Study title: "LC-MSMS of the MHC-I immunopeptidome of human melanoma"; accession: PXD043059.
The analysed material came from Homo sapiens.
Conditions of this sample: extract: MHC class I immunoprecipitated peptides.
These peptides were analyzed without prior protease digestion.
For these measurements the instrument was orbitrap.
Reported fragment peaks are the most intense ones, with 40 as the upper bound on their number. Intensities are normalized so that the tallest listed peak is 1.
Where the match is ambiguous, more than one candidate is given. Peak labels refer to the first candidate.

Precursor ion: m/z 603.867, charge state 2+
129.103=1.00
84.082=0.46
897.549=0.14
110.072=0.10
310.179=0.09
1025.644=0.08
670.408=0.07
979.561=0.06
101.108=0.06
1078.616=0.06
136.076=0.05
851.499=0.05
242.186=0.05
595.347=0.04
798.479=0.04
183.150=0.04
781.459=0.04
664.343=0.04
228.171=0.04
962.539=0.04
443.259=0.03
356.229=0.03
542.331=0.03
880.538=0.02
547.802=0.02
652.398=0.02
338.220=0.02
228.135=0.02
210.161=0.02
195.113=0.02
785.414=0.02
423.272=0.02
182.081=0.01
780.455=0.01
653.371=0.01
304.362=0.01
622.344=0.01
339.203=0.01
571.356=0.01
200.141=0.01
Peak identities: imm K-NH3 84.082; a1 101.108; imm Y 136.076; y1 182.081; b2-H2O 210.161; b2 228.171; y2 310.179; b3-H2O 338.220; b3-NH3 339.203; b3 356.229; b4 443.259; b5 571.356; precursor-NH3 2+ 595.347; y7 851.499; b8-NH3 880.538; b8 897.549; y8-NH3 962.539; y8 979.561; b9 1025.644; y9 1078.616
ID: KVQSKVNLKY, 0.99
Monoisotopic mass: 1205.7132 Da; Explained intensity: 46%; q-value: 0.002; Protein's organism: Homo sapiens